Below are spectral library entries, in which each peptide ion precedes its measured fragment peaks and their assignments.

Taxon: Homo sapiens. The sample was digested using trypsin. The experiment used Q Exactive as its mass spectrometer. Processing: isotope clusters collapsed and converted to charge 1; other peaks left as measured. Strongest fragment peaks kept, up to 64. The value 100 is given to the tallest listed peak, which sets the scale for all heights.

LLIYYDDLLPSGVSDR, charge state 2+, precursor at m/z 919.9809
129.102	2	?
136.076	13	imm(Y)
159.925	2	?
175.119	19	y1
199.180	29	a2
227.175	67	b2
249.160	11	int. IY-CO
277.154	10	int. IY
284.124	1	?
288.093	1	?
295.237	4	?
299.139	6	int. YY-CO
327.132	4	int. YY
340.259	19	b3
341.181	1	int. PSGV
342.201	2	int. DLL
344.146	2	int. DDL
345.216	2	?
377.177	5	y3
390.236	7	int. LIY
394.121	2	int. YDD
395.195	2	?
399.206	4	?
411.174	2	?
440.217	7	int. IYY
442.159	2	int. YYD
455.285	4	?
457.230	1	int. DDLL
458.299	2	?
475.327	2	a4
503.323	4	b4
507.209	5	int. YDDL
512.290	1	?
525.308	1	?
533.265	4	y5
543.240	1	int. PSGVSD
553.303	2	int. LIYY
555.240	1	?
557.188	5	int. YYDD
570.316	1	?
620.291	7	?
642.271	3	?
668.330	1	?
670.274	5	?
683.393	1	?
699.334	2	y7-H2O
700.325	4	y7-NH3
717.351	100	y7
733.373	4	?
738.332	2	?
765.345	2	?
783.359	5	?
822.887	2	?
830.435	25	y8
846.467	1	?
878.425	2	b7-H2O
896.440	6	b7
943.522	17	y9
1009.525	1	b8
1058.543	17	y10
1173.573	25	y11
1336.640	35	y12
1499.701	36	y13
1612.786	8	y14
Probability correct: 99%

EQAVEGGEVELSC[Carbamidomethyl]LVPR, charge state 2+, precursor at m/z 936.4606
129.066	17	?
138.055	4	?
143.117	9	?
147.076	4	?
171.113	5	?
172.072	17	?
175.119	15	y1
187.071	4	?
214.082	13	?
229.119	10	?
232.141	5	?
240.097	44	b2-H2O
255.145	4	y2-NH3
258.108	29	b2
259.103	66	?
262.151	10	?
272.171	57	y2
280.111	11	?
283.141	10	?
311.135	92	b3-H2O
311.169	3	?
327.165	4	?
329.145	42	b3
347.168	4	?
361.219	8	?
371.238	10	y3
372.187	26	?
382.209	20	?
400.219	3	a4
410.203	22	b4-H2O
428.214	8	b4
470.190	8	?
472.202	3	?
474.301	3	?
487.217	10	?
557.252	3	b5
588.345	11	?
701.286	3	?
713.273	4	?
714.258	9	?
717.387	12	?
731.283	32	?
731.389	22	y6
844.481	5	y7
845.476	8	?
846.432	21	?
917.468	67	?
973.523	12	y8
974.515	19	?
1030.554	48	?
1072.577	9	y9
1073.595	18	?
1074.582	10	?
1143.640	21	?
1202.630	4	?
1258.660	37	y11
1260.646	4	?
1316.667	100	?
1387.706	10	?
1427.684	9	y13-NH3
1445.710	98	?
1502.726	30	?
1544.774	13	?
1615.817	32	?
Probability correct: 99%